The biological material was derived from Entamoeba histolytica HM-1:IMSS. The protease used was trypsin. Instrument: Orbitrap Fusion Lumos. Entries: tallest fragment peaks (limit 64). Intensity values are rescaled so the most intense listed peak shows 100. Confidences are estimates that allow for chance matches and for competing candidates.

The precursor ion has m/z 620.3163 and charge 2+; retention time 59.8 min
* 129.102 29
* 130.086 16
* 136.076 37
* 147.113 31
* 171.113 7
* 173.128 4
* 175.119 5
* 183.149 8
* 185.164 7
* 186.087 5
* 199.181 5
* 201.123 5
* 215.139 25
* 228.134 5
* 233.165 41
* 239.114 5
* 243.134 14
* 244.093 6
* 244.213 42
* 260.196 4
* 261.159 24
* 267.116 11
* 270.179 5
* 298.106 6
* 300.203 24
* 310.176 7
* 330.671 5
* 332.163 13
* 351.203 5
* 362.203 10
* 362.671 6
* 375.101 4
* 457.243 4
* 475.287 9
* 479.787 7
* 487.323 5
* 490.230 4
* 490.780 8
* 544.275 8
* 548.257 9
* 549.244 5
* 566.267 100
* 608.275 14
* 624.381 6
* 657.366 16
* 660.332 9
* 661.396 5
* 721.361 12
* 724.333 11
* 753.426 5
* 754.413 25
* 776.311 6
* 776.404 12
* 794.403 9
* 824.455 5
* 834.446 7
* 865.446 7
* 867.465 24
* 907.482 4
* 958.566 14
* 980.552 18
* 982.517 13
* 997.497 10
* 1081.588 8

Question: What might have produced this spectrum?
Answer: LEDQPLSFYK (prob. 99%)

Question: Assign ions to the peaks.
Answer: 136.076 = imm(Y); 147.113 = y1; 129.102 = y1-H2O; 754.413 = y6; 215.139 = a2; 657.366 = y5; 130.086 = y1-NH3; 243.134 = b2; 997.497 = y8; 544.275 = y4; 865.446 = y7-NH3; 310.176 = y2; 457.243 = y3
Likely interfering peptide: HTVGGNPLVGTYSVITNK (3+, m/z 619.67): 239.114 = b2; 362.203 = y3; 475.287 = y4; 566.267 = b6; 776.404 = b8; 824.455 = y7; 982.517 = y9; 1081.588 = y10